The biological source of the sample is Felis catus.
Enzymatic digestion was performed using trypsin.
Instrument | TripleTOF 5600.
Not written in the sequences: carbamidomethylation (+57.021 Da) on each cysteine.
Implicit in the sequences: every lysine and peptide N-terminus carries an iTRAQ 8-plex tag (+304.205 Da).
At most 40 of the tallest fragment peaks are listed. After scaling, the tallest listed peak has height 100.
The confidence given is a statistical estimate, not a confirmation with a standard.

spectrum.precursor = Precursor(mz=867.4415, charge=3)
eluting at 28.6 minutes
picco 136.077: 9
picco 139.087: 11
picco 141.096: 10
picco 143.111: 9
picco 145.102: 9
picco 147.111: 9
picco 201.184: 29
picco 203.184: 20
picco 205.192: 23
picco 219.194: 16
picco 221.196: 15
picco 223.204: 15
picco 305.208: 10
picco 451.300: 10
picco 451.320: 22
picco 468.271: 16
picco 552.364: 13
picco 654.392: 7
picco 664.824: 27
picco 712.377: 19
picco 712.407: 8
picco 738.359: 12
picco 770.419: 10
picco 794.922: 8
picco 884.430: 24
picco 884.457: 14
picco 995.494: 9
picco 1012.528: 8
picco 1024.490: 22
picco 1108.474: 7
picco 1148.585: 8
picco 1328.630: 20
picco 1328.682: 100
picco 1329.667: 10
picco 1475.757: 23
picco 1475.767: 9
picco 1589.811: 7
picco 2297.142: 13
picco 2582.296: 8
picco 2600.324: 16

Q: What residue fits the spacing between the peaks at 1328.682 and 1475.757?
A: A residue mass of 147.068, that of phenylalanine (F), matches the observed gap of 147.075.

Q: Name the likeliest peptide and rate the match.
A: YYRPTEVDFLQGDCTK
Assignment confidence: 99%

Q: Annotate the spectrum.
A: 1328.68 is b8 | 1475.76 is b9 | 451.32 is y1 | 2600.32 is parent | 468.27 is b1 | 884.46 is y5 | 552.36 is y2 | 770.42 is b3-NH3 | 995.49 is y6-NH3 | 136.08 is Y immonium | 712.41 is y3 | 794.92 is b10²⁺

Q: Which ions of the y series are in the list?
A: y1, y2, y3 and y5.

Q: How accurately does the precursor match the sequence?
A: A theoretical m/z of 867.4473 puts the error at -6.7 ppm.

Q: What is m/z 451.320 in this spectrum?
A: What appears at m/z 451.320 is y1, namely the last residue (K), charge 1+.